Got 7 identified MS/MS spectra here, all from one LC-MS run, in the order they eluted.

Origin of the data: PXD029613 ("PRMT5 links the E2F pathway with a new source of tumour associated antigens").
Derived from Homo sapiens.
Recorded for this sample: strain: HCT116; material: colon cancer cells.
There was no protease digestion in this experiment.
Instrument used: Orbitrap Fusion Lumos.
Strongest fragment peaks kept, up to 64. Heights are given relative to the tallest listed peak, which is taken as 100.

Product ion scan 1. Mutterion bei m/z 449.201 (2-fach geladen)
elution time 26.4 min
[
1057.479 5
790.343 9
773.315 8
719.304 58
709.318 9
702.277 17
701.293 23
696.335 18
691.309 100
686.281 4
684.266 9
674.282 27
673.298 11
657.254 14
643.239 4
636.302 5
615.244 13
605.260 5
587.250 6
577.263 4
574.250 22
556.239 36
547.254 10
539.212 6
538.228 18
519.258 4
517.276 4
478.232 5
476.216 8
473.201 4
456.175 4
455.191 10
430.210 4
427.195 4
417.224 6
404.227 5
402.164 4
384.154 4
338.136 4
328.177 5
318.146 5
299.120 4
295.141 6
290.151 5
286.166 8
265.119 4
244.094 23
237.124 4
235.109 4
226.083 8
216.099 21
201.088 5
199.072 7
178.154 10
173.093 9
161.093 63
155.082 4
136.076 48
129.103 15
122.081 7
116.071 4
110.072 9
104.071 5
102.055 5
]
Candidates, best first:
* NEGTATYAA | 0.99
Fragment annotation: y2 (161.09), b2 (244.09), b4 (402.16), b5 (473.20), b6 (574.25), y5-H2O (478.23), y7-H2O (636.30), b2-H2O (226.08), b4-H2O (384.15), b5-H2O (455.19), b5-NH3 (456.18), b6-H2O (556.24), b7-H2O (719.30), b8-H2O (790.34), a2 (216.10), internal-TA-H2O (155.08), internal-TA (173.09), internal-YA (235.11), internal-TY-CO (237.12), internal-TY (265.12), imm(E) (102.06), imm(Y) (136.08)

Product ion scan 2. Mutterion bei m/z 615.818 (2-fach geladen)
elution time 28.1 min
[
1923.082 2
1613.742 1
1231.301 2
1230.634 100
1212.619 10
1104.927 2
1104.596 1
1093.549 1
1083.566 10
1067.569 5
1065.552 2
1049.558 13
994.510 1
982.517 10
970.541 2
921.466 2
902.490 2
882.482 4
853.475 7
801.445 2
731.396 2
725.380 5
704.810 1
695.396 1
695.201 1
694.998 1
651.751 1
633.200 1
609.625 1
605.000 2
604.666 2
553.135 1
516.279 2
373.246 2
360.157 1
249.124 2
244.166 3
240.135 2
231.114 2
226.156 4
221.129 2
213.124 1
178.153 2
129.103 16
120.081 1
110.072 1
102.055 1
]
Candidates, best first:
* FTEKQRMKY | 0.99
Fragment annotation: y5 (725.38), y6 (853.48), y7 (982.52), y8 (1083.57), b2 (249.12), b7 (921.47), b8 (1049.56), y8-H2O (1065.55), b2-H2O (231.11), b3-H2O (360.16), b8-H2O++ (516.28), a2 (221.13), precursor (1230.63), imm(E) (102.06), imm(F) (120.08)

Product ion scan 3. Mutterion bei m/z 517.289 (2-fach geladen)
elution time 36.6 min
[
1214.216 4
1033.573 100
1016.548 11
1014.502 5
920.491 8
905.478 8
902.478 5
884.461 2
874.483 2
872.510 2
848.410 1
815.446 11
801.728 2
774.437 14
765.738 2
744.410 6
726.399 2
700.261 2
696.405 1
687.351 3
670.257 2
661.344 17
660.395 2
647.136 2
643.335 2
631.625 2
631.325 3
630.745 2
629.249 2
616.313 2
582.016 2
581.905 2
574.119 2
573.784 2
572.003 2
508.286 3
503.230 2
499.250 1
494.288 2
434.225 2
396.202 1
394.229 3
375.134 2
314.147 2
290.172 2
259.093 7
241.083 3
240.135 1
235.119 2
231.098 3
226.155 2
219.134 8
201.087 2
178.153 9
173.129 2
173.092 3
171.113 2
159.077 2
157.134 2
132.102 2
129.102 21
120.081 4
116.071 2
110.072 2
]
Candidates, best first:
* KMNEKIASL | 0.99
Fragment annotation: y1 (132.10), y2 (219.13), y3 (290.17), y6 (660.40), y7 (774.44), y8 (905.48), b4 (503.23), b5 (631.33), b6 (744.41), b7 (815.45), b8 (902.48), b6-H2O (726.40), b8-H2O (884.46), a8 (874.48), precursor-H2O++ (508.29), precursor (1033.57), internal-MNE (375.13)

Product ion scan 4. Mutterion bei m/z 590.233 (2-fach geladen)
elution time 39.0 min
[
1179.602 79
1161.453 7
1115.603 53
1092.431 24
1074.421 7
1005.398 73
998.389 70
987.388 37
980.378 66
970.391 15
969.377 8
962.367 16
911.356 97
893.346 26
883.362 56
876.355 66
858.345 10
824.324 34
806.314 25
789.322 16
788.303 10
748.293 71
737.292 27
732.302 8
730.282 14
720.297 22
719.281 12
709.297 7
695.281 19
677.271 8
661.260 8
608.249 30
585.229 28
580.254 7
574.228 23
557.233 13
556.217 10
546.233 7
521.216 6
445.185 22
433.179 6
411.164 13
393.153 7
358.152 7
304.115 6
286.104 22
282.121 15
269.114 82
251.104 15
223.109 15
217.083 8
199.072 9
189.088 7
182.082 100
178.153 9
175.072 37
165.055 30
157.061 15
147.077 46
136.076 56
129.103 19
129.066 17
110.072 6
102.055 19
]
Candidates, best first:
* SSESGHYYSY | 0.99
Fragment annotation: y1 (182.08), y2 (269.11), y5 (732.30), y6 (789.32), y7 (876.36), y8 (1005.40), y9 (1092.43), b2 (175.07), b3 (304.12), b6 (585.23), b7 (748.29), b8 (911.36), b9 (998.39), y2-H2O (251.10), y7-H2O (858.35), y8-H2O (987.39), y9-H2O (1074.42), b2-H2O (157.06), b3-H2O (286.10), b7-H2O (730.28), b8-H2O (893.35), b9-H2O (980.38), a2 (147.08), a6 (557.23), a7 (720.30), a8 (883.36), a9 (970.39), internal-SE-CO (189.09), internal-SE-H2O (199.07), internal-SE (217.08), internal-SGH (282.12), internal-GHY (358.15), internal-ESGH (411.16), internal-SGHY (445.19), internal-GHYY (521.22), imm(E) (102.06), imm(H) (110.07), imm(Y) (136.08)

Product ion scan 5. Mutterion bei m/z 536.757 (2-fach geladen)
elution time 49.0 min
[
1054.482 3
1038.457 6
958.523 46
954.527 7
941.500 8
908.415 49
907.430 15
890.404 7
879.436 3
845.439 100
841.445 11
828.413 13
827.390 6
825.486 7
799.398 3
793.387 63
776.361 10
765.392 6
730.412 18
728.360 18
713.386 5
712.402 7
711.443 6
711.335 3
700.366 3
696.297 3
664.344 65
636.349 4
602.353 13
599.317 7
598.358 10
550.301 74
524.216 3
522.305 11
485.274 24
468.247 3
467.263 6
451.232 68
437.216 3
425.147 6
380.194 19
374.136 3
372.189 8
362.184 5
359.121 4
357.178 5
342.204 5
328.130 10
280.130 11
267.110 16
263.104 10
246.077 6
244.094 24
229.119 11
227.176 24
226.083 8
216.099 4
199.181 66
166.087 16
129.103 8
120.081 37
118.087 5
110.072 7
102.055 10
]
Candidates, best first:
* HEIAVNENF | 0.99
Fragment annotation: y1 (166.09), y2 (280.13), b2 (267.11), b3 (380.19), b4 (451.23), b5 (550.30), b6 (664.34), b7 (793.39), b8 (907.43), y2-NH3 (263.10), b3-H2O (362.18), b7-NH3 (776.36), b8-NH3 (890.40), a5 (522.31), a6 (636.35), a7 (765.39), a8 (879.44), internal-NE-CO (216.10), internal-NE-H2O (226.08), internal-NE (244.09), imm(E) (102.06), imm(H) (110.07), imm(F) (120.08)
Looks chimeric with: ILDQKINEV (2+), giving y1 (118.09), b2 (227.18), b3 (342.20), b5 (598.36), y5 (602.35), b6 (711.44), y6 (730.41), b7 (825.49), y7 (845.44), b8 (954.53), y8 (958.52)

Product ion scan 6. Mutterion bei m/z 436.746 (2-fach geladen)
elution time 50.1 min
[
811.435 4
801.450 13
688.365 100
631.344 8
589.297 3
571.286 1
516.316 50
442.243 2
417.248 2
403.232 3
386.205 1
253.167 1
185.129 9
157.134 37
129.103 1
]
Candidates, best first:
* ALGDIREV | 0.99
Fragment annotation: y3 (403.23), y4 (516.32), y5 (631.34), y6 (688.37), y7 (801.45), b2 (185.13), y3-NH3 (386.21), a2 (157.13), internal-GDIR (442.24)

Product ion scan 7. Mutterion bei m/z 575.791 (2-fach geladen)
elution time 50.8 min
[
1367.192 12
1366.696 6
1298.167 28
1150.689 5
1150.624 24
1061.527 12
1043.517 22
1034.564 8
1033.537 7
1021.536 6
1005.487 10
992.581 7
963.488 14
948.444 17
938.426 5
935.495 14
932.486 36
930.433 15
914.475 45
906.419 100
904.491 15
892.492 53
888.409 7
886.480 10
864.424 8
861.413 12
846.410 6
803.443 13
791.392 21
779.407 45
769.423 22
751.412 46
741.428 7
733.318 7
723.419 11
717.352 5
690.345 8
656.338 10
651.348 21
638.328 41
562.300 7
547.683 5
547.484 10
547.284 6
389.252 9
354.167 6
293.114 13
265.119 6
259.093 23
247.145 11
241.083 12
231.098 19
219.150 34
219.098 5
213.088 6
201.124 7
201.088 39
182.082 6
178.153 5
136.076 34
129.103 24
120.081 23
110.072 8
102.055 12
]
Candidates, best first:
* EEIQRLYEA | 0.99
Fragment annotation: y2 (219.10), y5 (651.35), y6 (779.41), y7 (892.49), y8 (1021.54), b2 (259.09), b5 (656.34), b6 (769.42), b7 (932.49), b8 (1061.53), y2-H2O (201.09), b2-H2O (241.08), b3-H2O (354.17), b5-H2O (638.33), b6-H2O (751.41), b7-H2O (914.48), b8-H2O (1043.52), a1 (102.06), a2 (231.10), a6 (741.43), a7 (904.49), a8 (1033.54), internal-YE-CO (265.12), internal-YE (293.11), internal-RLYE (562.30), imm(Y) (136.08)